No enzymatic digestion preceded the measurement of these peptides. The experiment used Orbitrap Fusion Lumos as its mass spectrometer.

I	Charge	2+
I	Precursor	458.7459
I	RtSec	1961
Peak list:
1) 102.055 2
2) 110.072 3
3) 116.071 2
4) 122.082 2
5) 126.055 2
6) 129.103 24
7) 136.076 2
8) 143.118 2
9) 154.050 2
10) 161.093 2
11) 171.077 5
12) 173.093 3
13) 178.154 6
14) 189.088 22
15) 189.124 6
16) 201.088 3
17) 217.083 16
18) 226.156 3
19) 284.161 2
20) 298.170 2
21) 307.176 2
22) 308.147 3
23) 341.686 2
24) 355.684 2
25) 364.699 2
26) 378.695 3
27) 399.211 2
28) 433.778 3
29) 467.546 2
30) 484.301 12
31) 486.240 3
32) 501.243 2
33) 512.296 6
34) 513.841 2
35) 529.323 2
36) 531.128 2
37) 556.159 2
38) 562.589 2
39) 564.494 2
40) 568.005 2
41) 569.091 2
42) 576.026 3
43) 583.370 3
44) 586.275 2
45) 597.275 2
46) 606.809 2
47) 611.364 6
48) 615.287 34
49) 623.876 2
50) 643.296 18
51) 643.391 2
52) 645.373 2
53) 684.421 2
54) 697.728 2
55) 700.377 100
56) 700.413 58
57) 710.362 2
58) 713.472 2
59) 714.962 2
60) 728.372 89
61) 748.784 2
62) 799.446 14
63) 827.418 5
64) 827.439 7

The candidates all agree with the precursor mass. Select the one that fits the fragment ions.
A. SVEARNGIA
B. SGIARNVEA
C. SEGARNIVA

SEGARNIVA, candidate C. Matched fragment ions of the b and y series: 1 for A, 1 for B and 9 for C.

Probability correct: 99%
Fragment matches:
* 189.12 = y2
* 643.39 = y6
* 700.41 = y7
* 217.08 = b2
* 501.24 = b5
* 615.29 = b6
* 308.15 = b6^2
* 728.37 = b7
* 827.44 = b8
* 597.28 = b6-H2O
* 710.36 = b7-H2O
* 355.68 = b7-H2O^2
* 189.09 = a2
* 700.38 = a7
* 799.45 = a8
* 399.21 = internal-GARN
* 102.06 = imm E